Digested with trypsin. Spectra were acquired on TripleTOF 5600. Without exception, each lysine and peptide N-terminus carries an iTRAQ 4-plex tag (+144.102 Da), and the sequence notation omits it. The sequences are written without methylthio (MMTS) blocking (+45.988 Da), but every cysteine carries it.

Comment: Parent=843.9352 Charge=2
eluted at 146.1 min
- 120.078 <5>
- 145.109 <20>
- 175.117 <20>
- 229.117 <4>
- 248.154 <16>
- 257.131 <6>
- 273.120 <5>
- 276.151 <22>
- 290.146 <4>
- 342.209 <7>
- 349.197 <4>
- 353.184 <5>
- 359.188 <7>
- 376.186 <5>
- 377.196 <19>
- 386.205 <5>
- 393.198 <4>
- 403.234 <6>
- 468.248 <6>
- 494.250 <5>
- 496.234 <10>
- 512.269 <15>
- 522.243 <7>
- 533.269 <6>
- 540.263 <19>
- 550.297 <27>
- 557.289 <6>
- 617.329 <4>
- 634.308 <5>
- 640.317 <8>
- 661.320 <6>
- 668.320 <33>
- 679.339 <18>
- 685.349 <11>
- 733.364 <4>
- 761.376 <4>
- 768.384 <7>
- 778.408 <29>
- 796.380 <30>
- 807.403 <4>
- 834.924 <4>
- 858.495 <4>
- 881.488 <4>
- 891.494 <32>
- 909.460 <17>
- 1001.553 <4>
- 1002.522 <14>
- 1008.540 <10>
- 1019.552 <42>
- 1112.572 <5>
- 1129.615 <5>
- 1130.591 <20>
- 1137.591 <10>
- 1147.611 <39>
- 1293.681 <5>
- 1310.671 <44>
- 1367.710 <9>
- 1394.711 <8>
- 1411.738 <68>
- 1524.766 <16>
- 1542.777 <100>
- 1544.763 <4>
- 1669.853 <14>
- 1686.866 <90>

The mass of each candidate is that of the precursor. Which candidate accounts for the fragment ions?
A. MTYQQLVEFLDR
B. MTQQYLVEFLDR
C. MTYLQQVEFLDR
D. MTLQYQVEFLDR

Answer: A

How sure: very strong
Annotation: 175.117: y1 | 290.146: y2 | 403.234: y3 | 550.297: y4 | 679.339: y5 | 778.408: y6 | 891.494: y7 | 1019.552: y8 | 1147.611: y9 | 1310.671: y10 | 1411.738: y11 | 276.151: b1 | 377.196: b2 | 540.263: b3 | 668.320: b4 | 796.380: b5 | 909.460: b6 | 1008.540: b7 | 1137.591: b8 | 273.120: y2-NH3 | 386.205: y3-NH3 | 533.269: y4-NH3 | 661.320: y5-H2O | 761.376: y6-NH3 | 1001.553: y8-H2O | 1002.522: y8-NH3 | 1129.615: y9-H2O | 1130.591: y9-NH3 | 1394.711: y11-NH3 | 359.188: b2-H2O | 522.243: b3-H2O | 248.154: a1 | 349.197: a2 | 512.269: a3 | 768.384: a5 | 834.924: prec-H2O++ | 1686.866: prec | 229.117: int(VE) | 376.186: int(VEF) | 120.078: imm(F) | 145.109: intact tag